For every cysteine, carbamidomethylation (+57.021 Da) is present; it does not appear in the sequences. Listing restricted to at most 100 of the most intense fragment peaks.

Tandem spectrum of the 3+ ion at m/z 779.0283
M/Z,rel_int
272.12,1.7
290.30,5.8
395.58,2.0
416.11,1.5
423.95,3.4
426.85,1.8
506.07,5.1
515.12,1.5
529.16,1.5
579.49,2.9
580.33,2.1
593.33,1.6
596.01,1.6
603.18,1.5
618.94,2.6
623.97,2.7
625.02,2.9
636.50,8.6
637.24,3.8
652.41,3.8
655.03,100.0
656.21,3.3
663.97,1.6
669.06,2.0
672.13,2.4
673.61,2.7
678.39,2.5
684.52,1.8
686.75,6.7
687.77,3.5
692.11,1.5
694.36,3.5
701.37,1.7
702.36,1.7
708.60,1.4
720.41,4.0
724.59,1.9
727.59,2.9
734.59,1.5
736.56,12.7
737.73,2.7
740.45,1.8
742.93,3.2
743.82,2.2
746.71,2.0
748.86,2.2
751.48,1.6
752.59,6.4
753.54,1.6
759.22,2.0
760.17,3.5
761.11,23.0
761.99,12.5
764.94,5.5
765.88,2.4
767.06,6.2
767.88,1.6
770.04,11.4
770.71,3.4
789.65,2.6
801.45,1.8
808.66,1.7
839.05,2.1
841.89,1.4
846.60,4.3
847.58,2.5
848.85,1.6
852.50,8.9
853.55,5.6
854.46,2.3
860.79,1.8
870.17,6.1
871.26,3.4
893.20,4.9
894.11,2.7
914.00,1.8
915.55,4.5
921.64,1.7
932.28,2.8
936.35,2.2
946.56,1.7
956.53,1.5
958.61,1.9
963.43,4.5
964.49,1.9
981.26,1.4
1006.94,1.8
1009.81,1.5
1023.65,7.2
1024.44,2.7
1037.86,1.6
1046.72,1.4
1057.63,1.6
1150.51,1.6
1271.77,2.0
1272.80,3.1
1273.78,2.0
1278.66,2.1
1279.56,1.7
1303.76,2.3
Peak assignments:
- y2, 290.30
- y6, 720.41
- y8, 963.43
- y11, 1278.66
- b16²⁺, 915.55
- b18²⁺, 1023.65
- y8+i, 964.49
- y11+i, 1279.56
Ranked matches:
1) DKDKEENVVEGEWGTLSEDR: 90%
PTMs: none
Monoisotopic mass: 2334.0612 Da
Intensity explained: 7%
Backbone bonds with an ion: 5 of 19
From protein: Uncharacterized protein (CHLRE_03g162150v5, A0A2K3DWH3)
Residues: 1103-1122
Species: Chlamydomonas reinhardtii
Residues whose order the peaks leave open: D1-V9, E10-E12, W13-G14, T15-L16, S17-E18, D19-R20

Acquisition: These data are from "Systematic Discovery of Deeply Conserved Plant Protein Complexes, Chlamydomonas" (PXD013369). Organism of origin: Chlamydomonas reinhardtii. Conditions of this sample: run type: fraction series; strain: UTEX 2337 (cell wall-less); material: whole cells; extract: nuclear extract (CelLytic PN kit); method: size exclusion fractionation (BioSep-SEC-s4000), Orbitrap Fusion; fraction: 14. Digestion: trypsin. Fragment masses are of low resolution, good to about 0.5 m/z.